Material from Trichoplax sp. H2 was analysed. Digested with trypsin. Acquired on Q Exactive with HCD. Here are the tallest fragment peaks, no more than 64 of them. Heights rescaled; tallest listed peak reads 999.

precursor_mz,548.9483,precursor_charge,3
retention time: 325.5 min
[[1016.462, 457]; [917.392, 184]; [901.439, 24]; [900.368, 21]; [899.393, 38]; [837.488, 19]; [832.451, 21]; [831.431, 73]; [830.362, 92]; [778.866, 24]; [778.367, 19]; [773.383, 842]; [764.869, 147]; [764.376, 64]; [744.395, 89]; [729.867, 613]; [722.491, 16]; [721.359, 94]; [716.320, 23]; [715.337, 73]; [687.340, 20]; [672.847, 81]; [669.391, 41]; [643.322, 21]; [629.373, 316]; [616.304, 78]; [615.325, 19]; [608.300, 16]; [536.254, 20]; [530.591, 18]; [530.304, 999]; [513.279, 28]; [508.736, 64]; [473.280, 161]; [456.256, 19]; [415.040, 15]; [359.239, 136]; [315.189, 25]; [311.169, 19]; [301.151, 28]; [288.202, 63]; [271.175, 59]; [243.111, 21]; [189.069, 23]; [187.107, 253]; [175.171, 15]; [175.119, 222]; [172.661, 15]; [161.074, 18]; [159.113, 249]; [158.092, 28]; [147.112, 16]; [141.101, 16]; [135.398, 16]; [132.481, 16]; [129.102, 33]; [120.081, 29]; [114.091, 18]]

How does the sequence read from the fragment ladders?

The precursor at m/z 548.9483 with charge 3+ has a neutral mass of 1643.823 Da.

The y series is read from the C-terminus and starts from water plus a proton (19.018):
y1 175.119: +156.101 = R
y2 288.202: +113.083 = L/I
y3 359.239: +71.037 = A
y4 473.280: +114.041 = N
y5 530.304: +57.024 = G
y6 629.373: +99.069 = V
y7 744.395: +115.022 = D
y8 831.431: +87.036 = S
The last y ion falls 813.40 short of MH+, which corresponds to an unassigned stretch

b-ion ladder, read starting at the N-terminus, from a single proton (1.007):
b2 187.107: +186.100 = a gap, perhaps S + V
b3 301.151: +114.044 = N
b ion 901.439: +600.288 = an unassigned stretch
b ion 1016.462: +115.023 = D

b 301.151 plus y 831.431 differs from the neutral mass plus two protons by 513.26 = an unassigned stretch

What the steps support is {186.100}N{513.26}SDVGNALR; they leave the rest open. Leu and Ile weigh the same, so both are written L.

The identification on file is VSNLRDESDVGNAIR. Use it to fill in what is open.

186.100 Da is VS, whose residues add up to 186.100.
513.26 Da is LRDE, whose residues add up to 513.255.
Total: 1643.823 Da calculated, 1643.823 Da from the precursor.

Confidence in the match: very high
Fragment ions: 175.12 is y1 | 288.20 is y2 | 359.24 is y3 | 473.28 is y4 | 530.30 is y5 | 629.37 is y6 | 315.19 is y6^2+ | 744.40 is y7 | 831.43 is y8 | 616.30 is y11^2+ | 672.85 is y12^2+ | 729.87 is y13^2+ | 773.38 is y14^2+ | 187.11 is b2 | 301.15 is b3 | 901.44 is b8 | 1016.46 is b9 | 508.74 is b9^2+ | 158.09 is y1-17 | 271.18 is y2-17 | 456.26 is y4-17 | 513.28 is y5-17 | 721.36 is y13-17^2+ | 764.38 is y14-18^2+ | 764.87 is y14-17^2+ | 159.11 is a2 | 243.11 is int. GNA